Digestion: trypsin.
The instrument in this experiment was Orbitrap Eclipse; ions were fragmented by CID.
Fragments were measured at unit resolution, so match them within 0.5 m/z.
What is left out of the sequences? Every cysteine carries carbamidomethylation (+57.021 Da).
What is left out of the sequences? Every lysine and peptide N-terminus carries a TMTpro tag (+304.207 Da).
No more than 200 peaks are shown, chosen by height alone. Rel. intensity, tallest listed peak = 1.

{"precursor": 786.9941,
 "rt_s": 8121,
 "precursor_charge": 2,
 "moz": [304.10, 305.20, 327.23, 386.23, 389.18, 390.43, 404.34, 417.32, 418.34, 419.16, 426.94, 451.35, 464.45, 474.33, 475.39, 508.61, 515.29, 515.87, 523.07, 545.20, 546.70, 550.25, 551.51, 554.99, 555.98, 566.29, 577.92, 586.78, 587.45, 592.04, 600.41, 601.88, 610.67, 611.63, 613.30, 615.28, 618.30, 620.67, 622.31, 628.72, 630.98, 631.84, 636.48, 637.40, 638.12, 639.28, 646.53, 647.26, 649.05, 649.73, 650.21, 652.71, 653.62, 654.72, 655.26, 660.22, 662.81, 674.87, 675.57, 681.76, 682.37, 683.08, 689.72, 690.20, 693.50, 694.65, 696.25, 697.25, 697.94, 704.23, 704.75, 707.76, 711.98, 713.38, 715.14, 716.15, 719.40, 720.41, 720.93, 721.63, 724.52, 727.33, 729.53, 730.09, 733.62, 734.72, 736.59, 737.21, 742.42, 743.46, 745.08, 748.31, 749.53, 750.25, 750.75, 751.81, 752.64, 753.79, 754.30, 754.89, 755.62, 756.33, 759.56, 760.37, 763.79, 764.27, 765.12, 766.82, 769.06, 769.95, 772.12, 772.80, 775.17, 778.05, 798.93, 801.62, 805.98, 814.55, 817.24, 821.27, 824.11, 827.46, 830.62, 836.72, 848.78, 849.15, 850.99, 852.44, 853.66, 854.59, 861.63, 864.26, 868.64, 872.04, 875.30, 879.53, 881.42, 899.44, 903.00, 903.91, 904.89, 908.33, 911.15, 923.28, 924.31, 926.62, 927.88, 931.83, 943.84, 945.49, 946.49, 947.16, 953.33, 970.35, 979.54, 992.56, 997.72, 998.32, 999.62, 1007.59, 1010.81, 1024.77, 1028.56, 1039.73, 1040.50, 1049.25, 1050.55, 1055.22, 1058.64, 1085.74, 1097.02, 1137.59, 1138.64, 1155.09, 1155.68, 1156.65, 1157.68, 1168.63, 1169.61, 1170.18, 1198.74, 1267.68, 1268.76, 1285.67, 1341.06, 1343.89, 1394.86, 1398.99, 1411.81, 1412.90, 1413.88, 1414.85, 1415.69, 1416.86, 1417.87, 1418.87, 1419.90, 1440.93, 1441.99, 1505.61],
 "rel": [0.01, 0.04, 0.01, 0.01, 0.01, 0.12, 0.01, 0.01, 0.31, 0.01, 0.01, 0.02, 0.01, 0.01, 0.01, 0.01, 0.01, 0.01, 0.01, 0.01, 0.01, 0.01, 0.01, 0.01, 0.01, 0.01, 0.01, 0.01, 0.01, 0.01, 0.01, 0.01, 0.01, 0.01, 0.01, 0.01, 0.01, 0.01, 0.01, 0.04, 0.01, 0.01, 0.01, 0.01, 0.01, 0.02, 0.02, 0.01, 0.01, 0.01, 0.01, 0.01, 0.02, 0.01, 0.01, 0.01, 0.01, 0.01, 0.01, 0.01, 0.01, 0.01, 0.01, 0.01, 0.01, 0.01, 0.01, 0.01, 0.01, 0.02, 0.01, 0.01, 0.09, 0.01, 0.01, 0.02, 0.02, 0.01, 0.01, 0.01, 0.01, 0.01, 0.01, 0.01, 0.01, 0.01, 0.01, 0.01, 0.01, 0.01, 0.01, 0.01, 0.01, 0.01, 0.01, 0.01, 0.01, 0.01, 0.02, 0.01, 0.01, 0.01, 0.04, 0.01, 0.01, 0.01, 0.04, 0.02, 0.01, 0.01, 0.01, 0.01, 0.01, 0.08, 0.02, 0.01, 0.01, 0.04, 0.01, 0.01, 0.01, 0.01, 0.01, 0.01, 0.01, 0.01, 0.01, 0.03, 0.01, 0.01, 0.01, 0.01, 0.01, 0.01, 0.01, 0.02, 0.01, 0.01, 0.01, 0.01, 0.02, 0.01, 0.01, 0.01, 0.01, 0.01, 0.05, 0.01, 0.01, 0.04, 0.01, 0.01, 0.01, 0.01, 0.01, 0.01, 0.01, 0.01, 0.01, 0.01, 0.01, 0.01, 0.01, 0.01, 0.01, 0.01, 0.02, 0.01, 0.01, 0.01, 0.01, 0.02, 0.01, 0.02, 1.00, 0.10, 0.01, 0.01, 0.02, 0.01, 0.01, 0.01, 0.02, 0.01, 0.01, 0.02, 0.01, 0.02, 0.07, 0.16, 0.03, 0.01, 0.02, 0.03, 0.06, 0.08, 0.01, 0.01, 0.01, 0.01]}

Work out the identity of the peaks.
759.56 is y7; 945.49 is y8; 1155.68 is y10; 418.34 is b1; 628.72 is b3; 814.55 is b4; 1268.76 is b9-NH3; 390.43 is a1; 778.05 is prec-H2O^2+; 419.16 is b1 iso1; 760.37 is y7 iso1; 946.49 is y8 iso1; 1156.65 is y10 iso1

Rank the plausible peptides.
IPLWLTGSLLR, 99%